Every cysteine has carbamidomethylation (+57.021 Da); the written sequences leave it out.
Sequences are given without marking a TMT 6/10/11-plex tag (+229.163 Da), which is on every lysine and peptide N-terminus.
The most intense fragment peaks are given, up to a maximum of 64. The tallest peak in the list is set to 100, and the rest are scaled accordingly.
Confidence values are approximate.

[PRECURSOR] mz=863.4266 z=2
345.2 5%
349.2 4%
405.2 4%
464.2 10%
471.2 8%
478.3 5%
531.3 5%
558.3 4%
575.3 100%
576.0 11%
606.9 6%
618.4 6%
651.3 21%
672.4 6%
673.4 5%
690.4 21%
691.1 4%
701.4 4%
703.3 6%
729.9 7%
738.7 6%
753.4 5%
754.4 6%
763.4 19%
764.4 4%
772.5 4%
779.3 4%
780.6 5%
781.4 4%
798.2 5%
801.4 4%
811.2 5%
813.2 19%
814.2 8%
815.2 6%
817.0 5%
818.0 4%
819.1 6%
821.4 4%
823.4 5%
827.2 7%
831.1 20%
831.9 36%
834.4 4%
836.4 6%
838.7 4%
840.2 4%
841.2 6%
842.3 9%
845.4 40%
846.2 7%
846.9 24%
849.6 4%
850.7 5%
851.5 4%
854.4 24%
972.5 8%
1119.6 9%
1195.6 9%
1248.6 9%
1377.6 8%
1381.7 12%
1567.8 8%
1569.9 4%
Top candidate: DGESLQLFEESSR (prob. 99%)
Modified residues: only the fixed ones
Molecular formula: C70[13C]4H117N18[15N]O28
Calculated mass: 1724.8420 Da
Intensity explained: 18%
Bond coverage: 7 of 12
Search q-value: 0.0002
From protein: Phenylalanine--tRNA ligase, mitochondrial (Fars2, Q6AYQ3)
Residues: 211-223
Taxon: Rattus norvegicus
Measured neutral mass: 1724.839 Da
Order not shown by the fragments: G2-E3, L5-L7, S11-R13
Assignments: 345.2 is b1 | 349.2 is y3 | 478.3 is y4 | 531.3 is b3 | 618.4 is b4 | 754.4 is y6 | 842.3 is b6-NH3 | 854.4 is precursor-H2O^2+ | 972.5 is b7 | 1119.6 is b8 | 1195.6 is y10 | 1248.6 is b9 | 1377.6 is b10 | 1381.7 is y12

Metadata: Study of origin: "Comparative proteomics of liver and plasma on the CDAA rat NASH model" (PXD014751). The sample was taken from Rattus norvegicus. The sample: strain: Han Wistar (RjHan:WI); time: 12 weeks on diet; diet: CDAA and CSAA animals mixed in one TMT plex. Peptides were generated by digestion with trypsin. The mass spectrometer used was Orbitrap Fusion Lumos, with CID as the fragmentation method. Fragment m/z values are accurate only to about 0.5.